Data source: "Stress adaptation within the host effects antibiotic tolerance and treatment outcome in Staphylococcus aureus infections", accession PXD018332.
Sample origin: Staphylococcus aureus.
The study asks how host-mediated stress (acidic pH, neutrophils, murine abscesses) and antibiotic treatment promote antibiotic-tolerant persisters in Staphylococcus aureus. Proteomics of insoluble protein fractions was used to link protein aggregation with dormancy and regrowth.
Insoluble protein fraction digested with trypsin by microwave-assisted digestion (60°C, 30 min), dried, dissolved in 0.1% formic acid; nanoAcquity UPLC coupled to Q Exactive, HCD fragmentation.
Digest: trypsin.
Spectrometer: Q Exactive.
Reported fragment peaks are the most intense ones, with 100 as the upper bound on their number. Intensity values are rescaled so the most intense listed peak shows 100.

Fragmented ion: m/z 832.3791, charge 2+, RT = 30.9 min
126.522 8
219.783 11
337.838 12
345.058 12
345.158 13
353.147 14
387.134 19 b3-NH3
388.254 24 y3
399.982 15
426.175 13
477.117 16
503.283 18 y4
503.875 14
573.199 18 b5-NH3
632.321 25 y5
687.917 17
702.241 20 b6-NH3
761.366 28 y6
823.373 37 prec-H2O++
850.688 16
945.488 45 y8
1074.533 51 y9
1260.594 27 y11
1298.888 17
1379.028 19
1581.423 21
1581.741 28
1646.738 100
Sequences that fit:
1. QM[+15.9949]QGEEIAEEDLQK - 0.99
Modifications: oxidation on M2
Molecular formula: C67H110N18O29S
Calculated monoisotopic mass: 1662.7407 Da
Mass error: +1.8 ppm
Explained intensity: 47%
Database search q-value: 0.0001
Protein: UPF0342 protein SAV1845 (SAV1845, Q99T33)
Residues the ladder does not order: Q1-Q3, G4-E5, I7-A8, L12-K14